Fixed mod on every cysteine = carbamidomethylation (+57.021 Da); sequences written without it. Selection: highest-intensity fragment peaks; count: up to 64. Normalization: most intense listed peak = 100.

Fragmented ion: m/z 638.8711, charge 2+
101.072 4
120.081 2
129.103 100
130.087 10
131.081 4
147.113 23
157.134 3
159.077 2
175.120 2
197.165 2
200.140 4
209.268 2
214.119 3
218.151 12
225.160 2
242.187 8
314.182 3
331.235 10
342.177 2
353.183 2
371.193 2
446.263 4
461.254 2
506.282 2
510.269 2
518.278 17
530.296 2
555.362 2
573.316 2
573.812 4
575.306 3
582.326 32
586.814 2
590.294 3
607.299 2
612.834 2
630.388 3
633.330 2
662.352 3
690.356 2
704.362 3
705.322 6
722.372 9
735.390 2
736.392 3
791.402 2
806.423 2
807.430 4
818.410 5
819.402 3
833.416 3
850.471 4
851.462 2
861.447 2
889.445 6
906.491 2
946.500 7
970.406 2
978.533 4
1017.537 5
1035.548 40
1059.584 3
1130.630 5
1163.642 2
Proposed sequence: IKGGAKFEDLAK
Match confidence: 0.99
Elemental formula: C58H97N15O17; Matched intensity: 78%; Source protein: peptidylprolyl isomerase (DM43_3890, A0AA88Z236); Neutral mass: 1275.728 Da
Interpreted peaks: y1-H2O 129.103, y10 1035.548, y11^2+ 582.326, y1 147.113, y10^2+ 518.278, y2 218.151, y1-NH3 130.087, y3 331.235, y6 722.372, b2 242.187, b9 946.500, y10-H2O 1017.537, b11 1130.630, y4 446.263, y7 850.471, y11-NH3^2+ 573.812, y9 978.533, y2-H2O 200.140, internal KGGA 314.182, b10 1059.584, y5 575.306, y6-H2O 704.362, imm. F 120.081, b6 555.362, y11 1163.642, y8^2+ 461.254, b2-NH3 225.160, b10^2+ 530.296, y11-H2O^2+ 573.316
Looks chimeric with: ELQVAGATPPHR (2+), giving y1 175.120, b3 371.193, y4 506.282, y7 735.390, y8 806.423

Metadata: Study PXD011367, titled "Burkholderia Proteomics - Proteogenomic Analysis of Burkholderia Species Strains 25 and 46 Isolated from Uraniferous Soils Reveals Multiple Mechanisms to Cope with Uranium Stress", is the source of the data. Derived from Burkholderia sp. H5.7(2011). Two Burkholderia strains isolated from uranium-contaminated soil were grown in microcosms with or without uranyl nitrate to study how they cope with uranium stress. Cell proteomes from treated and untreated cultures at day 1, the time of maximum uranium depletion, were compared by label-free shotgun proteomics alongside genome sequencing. Digestion of the proteins employed trypsin. Tandem mass spectra were obtained on Q Exactive.